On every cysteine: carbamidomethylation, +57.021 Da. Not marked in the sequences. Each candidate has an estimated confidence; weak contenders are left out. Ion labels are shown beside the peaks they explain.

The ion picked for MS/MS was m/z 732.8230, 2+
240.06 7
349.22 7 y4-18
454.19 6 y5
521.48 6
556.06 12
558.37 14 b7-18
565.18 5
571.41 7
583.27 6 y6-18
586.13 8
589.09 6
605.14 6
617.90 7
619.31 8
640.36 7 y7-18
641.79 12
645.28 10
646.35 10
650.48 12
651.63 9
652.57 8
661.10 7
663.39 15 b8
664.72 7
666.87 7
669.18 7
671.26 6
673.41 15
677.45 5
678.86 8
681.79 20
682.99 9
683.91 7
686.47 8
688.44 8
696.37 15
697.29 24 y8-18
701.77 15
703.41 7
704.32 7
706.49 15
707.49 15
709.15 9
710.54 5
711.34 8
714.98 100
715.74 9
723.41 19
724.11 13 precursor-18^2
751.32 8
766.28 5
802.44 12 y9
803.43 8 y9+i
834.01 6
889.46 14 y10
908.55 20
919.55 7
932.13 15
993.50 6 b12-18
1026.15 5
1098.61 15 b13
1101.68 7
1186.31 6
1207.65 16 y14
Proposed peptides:
  GSIGGGFSSGGFSGGSF (toss-up)
  GSLGGGFSSGGFSGGSF (toss-up)

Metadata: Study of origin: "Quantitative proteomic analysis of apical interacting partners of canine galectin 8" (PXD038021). This sample is of Canis lupus familiaris origin. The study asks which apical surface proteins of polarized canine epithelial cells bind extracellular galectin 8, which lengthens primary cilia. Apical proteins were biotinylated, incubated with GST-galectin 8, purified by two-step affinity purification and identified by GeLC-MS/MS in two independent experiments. Experimental condition: treatment: GST-galectin 8 pull-down; extract: apical biotinylation and two-step affinity purification. Proteolysis was carried out with trypsin. Measured on LTQ Orbitrap Elite (CID). MS2 resolution: low (0.5 m/z tolerance).